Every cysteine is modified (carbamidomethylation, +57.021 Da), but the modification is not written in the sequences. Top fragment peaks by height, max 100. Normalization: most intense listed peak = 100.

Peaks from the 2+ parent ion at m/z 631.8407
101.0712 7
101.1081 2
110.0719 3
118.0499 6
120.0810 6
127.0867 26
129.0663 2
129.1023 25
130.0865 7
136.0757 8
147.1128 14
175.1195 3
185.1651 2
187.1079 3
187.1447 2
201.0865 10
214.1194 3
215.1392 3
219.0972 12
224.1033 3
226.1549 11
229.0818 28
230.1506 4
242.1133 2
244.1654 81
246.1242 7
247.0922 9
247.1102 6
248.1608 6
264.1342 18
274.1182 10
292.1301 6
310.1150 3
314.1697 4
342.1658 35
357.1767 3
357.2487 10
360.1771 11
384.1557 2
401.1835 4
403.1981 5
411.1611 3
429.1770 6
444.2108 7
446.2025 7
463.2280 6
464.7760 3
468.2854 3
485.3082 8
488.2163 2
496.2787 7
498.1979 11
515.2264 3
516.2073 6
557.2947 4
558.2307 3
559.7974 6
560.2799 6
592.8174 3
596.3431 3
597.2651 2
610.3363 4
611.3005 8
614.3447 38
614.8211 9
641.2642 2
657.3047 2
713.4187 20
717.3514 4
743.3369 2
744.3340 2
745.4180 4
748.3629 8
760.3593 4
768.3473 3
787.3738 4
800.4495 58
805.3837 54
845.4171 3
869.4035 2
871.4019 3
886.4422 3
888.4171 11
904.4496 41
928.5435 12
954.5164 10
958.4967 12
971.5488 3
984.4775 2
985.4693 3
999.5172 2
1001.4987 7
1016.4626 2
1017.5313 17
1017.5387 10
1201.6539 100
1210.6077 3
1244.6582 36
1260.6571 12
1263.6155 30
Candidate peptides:
1. QYK(+43.01)SVEQLPK 90%
Error: +0.2 ppm
Intensity explained: 37%
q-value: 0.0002
Species: Pseudomonas aeruginosa
Residues the ladder does not order: Q1-Y2
Identified fragments:
- y1, 147.1128
- y2, 244.1654
- y3, 357.2487
- y4, 485.3082
- y5, 614.3447
- y6, 713.4187
- y7, 800.4495
- y8, 971.5488
- b2, 292.1301
- b3, 463.2280
- y1-H2O, 129.1023
- y1-NH3, 130.0865
- y2-H2O, 226.1549
- y4-NH3, 468.2854
- y5-H2O, 596.3431
- y8-NH3, 954.5164
- b2-H2O, 274.1182
- b3-NH3, 446.2025
- b6-H2O, 760.3593
- b7-H2O, 888.4171
- b8-H2O, 1001.4987
- a1, 101.0712
- a2, 264.1342
- internal-VEQ, 357.1767
- internal-SVEQ, 444.2108
- immonium K, 101.1081
- immonium Y, 136.0757

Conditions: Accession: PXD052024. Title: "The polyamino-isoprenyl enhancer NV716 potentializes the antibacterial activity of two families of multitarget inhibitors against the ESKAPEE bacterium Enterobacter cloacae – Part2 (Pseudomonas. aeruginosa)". This sample is of Pseudomonas aeruginosa BWHPSA046 origin. The sample: strain: PAO1; material: total cell lysate; extract: streptavidin enrichment of desthiobiotin-clicked proteins. Digestion protease: trypsin. Spectra were acquired on Q Exactive Plus. Fragment m/z values are singly charged equivalents where a charge could be assigned, and as recorded otherwise.